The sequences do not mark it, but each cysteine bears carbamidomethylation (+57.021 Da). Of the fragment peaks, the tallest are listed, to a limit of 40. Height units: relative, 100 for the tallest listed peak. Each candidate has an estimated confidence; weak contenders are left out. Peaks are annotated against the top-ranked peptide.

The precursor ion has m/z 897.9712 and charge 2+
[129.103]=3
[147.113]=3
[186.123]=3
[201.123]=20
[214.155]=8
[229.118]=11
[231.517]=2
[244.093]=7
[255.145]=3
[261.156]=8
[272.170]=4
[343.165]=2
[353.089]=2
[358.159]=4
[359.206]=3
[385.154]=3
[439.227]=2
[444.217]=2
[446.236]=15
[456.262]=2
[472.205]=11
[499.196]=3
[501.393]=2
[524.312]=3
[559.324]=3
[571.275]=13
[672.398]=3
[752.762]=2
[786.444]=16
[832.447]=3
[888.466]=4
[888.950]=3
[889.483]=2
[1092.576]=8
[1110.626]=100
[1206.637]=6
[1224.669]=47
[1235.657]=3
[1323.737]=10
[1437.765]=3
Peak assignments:
ion	m/z
y2 +PR	272.170
y3 +S	359.206
y4 +S	446.236
y5 +I	559.324
y6 +L	672.398
y7 +N	786.444
y10 +PNI	1110.626
y11 +N	1224.669
y12 +V	1323.737
y13 +N	1437.765
b2 +DI	229.118
b3 +E	358.159
b4 +N	472.205
b5 +V	571.275
y2-NH3	255.145
y11-H2O	1206.637
a2	201.123
precursor-H2O 2+	888.950
EN internal	244.093
NPNI internal	439.227
Top hit: DIENVNPNINLISSPR (high, 99%)
Mods: none
Monoisotopic mass: 1793.9272 Da
Backbone bonds with an ion: 11 of 15
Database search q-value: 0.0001

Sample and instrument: Species in the dataset: Spodoptera frugiperda and Trichoplusia ni. Recorded for this sample: strain: High Five; material: cells; extract: tryptic peptides, high pH reversed-phase prefractionated; method: MaxQuant Andromeda peak list, HCD FTMS. Protease used: trypsin. Note that fragments of known charge are reported as if singly charged.